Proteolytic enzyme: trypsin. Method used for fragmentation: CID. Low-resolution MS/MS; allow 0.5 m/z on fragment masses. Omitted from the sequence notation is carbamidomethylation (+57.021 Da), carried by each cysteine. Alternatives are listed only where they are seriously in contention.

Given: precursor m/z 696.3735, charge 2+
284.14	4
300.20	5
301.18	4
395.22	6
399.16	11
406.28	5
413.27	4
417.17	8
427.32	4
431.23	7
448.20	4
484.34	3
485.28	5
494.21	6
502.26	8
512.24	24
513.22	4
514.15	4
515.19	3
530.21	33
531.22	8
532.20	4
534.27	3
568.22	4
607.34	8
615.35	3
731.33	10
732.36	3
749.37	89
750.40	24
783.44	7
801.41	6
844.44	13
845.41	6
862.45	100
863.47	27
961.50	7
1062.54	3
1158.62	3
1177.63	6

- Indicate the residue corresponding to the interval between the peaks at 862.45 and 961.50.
  The distance between the peaks is 99.05, which fits the residue mass of valine (V), 99.07.

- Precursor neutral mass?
  That works out to 1390.732 Da: (m/z − 1.00728) × 2.

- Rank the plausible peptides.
  ITDTVIGTGQTASK 0.99

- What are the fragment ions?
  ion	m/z
y4	406.28
y5	534.27
y8	749.37
y9	862.45
y10	961.50
y11	1062.54
y12	1177.63
b4	431.23
b5	530.21
b8	801.41
b12	1158.62
y8-H2O	731.33
y9-H2O	844.44
b4-H2O	413.27
b5-H2O	512.24
b8-H2O	783.44
a5	502.26
a6	615.35
b5 M+1	531.22
y8 M+1	750.40
y9 M+1	863.47

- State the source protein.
  Peptidyl-prolyl cis-trans isomerase (B9G79_09580, A0A1Z3N8M7, Bdellovibrio bacteriovorus), residues 10 to 23.

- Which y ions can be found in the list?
  y4, y5, y8, y9, y10, y11 and y12.

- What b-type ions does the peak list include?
  b4, b5, b8 and b12.

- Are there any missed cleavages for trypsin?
  The peptide contains none.